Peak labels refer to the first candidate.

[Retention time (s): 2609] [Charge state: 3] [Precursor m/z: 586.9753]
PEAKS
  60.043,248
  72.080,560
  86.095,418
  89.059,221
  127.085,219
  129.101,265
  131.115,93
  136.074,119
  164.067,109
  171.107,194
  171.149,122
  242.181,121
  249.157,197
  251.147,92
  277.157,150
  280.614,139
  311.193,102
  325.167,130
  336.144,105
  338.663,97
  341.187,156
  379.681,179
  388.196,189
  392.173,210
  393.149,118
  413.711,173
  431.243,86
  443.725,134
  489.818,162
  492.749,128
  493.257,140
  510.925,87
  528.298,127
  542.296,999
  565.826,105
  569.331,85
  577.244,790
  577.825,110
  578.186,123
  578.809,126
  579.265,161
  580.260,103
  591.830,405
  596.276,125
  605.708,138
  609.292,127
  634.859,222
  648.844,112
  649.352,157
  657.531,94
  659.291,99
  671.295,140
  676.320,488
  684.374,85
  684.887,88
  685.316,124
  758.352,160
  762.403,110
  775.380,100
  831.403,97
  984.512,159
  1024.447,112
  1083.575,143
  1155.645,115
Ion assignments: 392.173 y(3); 577.244 y(5); 676.320 y(6); 338.663 y(6)++; 775.380 y(7); 388.196 y(7)++; 984.512 b(8); 1083.575 b(9); 542.296 b(9)++; 591.830 b(10)++; 648.844 b(11)++; 684.374 b(12)++; 280.614 y(5)-NH3++; 659.291 y(6)-NH3; 758.352 y(7)-NH3; 379.681 y(7)-NH3++; 249.157 int(IY-CO); 277.157 int(IY); 72.080 imm V; 86.095 imm L/I; 136.074 imm Y
Peptide call: VKDDHIYLVVNAGC(+57.02)R
Reliability: very likely, 90%
Formula: C76H123N23O23S; Explained intensity: 50%; Backbone bonds with an ion: 5 of 14; Source protein: Aminomethyltransferase (L484_014190, W9RJW9); Protein positions: 137-151; Precursor neutral mass: 1757.904 Da; Stretches of unproven order: V1-L8, G13-R15

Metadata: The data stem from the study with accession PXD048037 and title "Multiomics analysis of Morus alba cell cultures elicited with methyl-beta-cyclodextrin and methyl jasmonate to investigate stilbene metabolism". The sample material stems from Morus alba. Sample conditions: material: suspension culture cells; extract: total protein, phenol extraction, tryptic digest; treatment: control (unelicited); time: 24 h. The protease used was trypsin. Instrument: 6550 iFunnel Q-TOF LC/MS (fragmentation by CID).